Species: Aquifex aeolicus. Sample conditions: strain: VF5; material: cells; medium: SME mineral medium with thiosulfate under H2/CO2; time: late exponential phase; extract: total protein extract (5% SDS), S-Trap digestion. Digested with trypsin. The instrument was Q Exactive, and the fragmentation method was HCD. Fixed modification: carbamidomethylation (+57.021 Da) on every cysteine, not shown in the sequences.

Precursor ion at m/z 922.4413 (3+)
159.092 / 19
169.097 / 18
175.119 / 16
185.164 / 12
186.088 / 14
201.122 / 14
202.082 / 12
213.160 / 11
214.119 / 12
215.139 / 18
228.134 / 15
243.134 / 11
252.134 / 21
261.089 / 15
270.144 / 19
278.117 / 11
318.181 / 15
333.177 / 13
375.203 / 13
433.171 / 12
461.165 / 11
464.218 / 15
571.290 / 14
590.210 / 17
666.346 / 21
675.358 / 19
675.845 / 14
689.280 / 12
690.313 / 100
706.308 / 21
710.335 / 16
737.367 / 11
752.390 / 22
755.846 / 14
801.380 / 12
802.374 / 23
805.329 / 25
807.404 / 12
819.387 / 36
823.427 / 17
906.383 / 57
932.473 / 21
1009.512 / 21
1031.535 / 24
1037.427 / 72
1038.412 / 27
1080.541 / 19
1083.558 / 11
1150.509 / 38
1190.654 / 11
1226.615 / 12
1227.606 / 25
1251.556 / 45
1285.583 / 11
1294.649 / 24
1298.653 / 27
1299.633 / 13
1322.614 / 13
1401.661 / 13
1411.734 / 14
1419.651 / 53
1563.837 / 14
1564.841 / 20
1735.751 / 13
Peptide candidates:
1. QEGYEVILVNSNPATIMTDPEMADK (prob. 99%)
Mods: none
Monoisotopic mass: 2764.2935 Da
Precursor mass error: +3.1 ppm
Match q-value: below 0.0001
Residues whose order the peaks leave open: Q1-V6, N10-N12, P20-E21, A23-K25
Peak assignments: 169.097 internal-PA | 185.164 internal-VI-CO | 202.082 internal-NS | 213.160 internal-VI | 214.119 internal-VN | 215.139 internal-TI | 252.134 internal-PAT-H2O | 261.089 internal-EM | 270.144 internal-PAT | 333.177 y3 | 461.165 b4-NH3 | 464.218 y4 | 590.210 b5-NH3 | 689.280 b6-NH3 | 690.313 y6 | 706.308 b6 | 710.335 y13++ | 801.380 b7-H2O | 802.374 b7-NH3 | 805.329 y7 | 819.387 b7 | 906.383 y8 | 932.473 b8 | 1031.535 b9 | 1037.427 y9 | 1150.509 y10 | 1251.556 y11 | 1322.614 y12 | 1419.651 y13